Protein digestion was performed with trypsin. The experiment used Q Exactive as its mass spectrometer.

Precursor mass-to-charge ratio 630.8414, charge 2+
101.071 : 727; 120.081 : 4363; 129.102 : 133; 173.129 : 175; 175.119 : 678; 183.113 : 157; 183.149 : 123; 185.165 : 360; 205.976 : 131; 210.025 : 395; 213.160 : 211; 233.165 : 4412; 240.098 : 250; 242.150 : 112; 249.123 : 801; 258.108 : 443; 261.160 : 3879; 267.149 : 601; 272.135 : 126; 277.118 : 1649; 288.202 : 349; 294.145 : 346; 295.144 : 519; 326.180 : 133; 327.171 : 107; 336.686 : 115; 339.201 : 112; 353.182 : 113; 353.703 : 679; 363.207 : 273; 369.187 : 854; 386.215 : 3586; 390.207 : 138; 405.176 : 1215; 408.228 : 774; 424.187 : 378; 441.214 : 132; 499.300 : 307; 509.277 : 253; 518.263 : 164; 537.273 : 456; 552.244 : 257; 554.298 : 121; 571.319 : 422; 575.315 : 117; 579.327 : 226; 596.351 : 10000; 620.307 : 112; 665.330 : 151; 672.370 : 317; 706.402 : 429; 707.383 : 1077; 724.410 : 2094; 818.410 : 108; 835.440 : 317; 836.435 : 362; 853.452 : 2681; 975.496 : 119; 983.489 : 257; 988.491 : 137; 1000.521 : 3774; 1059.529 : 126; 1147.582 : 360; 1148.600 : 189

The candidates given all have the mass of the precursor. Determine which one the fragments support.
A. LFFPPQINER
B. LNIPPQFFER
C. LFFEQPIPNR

C - LFFEQPIPNR.

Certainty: 99%
Assignments: 101.07 immonium Q; 120.08 immonium F; 175.12 y1; 233.17 a2; 240.10 internal EQ-18; 249.12 internal FE-28; 258.11 internal EQ; 261.16 b2; 267.15 internal FF-28; 272.14 y2-17; 277.12 internal FE; 295.14 internal FF; 339.20 internal QPI; 369.19 y3-17; 386.22 y3; 405.18 internal FEQ; 408.23 b3; 424.19 internal FFE; 499.30 y4; 509.28 a4; 537.27 b4; 552.24 internal FFEQ; 579.33 y5-17; 596.35 y5; 665.33 b5; 707.38 y6-17; 724.41 y6; 835.44 y7-18; 853.45 y7; 983.49 y8-17; 1000.52 y8; 1147.58 y9